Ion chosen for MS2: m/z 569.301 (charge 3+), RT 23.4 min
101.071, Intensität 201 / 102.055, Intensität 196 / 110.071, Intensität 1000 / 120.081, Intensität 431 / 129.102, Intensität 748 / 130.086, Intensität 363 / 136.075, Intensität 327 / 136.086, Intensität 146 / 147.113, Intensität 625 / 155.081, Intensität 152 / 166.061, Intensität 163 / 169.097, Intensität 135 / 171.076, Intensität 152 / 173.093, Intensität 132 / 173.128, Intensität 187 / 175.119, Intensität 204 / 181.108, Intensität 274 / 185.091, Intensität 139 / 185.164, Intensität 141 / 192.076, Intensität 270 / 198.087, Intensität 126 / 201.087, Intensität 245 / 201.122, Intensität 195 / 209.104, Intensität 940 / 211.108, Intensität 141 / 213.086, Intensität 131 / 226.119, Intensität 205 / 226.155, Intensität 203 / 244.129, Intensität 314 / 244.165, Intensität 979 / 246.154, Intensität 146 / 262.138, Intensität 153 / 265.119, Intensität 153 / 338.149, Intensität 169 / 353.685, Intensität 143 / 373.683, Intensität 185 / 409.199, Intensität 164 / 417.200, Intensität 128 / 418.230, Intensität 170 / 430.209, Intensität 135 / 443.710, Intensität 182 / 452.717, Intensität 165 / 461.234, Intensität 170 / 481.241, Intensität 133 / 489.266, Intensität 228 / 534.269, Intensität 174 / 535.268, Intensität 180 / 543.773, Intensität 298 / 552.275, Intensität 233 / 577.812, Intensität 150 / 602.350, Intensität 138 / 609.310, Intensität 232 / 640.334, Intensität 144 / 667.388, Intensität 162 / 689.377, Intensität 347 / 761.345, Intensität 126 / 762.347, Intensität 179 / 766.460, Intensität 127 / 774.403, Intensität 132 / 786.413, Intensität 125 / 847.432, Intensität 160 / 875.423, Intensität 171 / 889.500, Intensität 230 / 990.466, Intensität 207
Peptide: AHETLHQSLSLASSPK
Confidence in the match: 0.99
Molecular formula: C73H120N22O25; Monoisotopic mass: 1704.8795 Da; Explained intensity: 59%; Cleavages seen: 11 of 15; Precursor neutral mass: 1704.881 Da
Interpreted peaks:
imm. H	110.07
y2	244.17
b2	209.10
y1-H2O	129.10
y1	147.11
y1-NH3	130.09
y7	689.38
b10-H2O++	543.77
a2	181.11
b5	552.28
b11++	609.31
y9	889.50
y5	489.27
y2-H2O	226.16
imm. Q	101.07
imm. E	102.06
internal-SL	201.12
internal-SL-CO	173.13
b8-H2O++	443.71
b5-H2O	534.27
y4	418.23
b3	338.15
b8++	452.72
b7++	409.20
y11++	577.81
internal-SP	185.09
y6	602.35
internal-HETL	481.24

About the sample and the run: Sample details: run type: standard. Fragmentation: HCD. Source: synthetic peptides.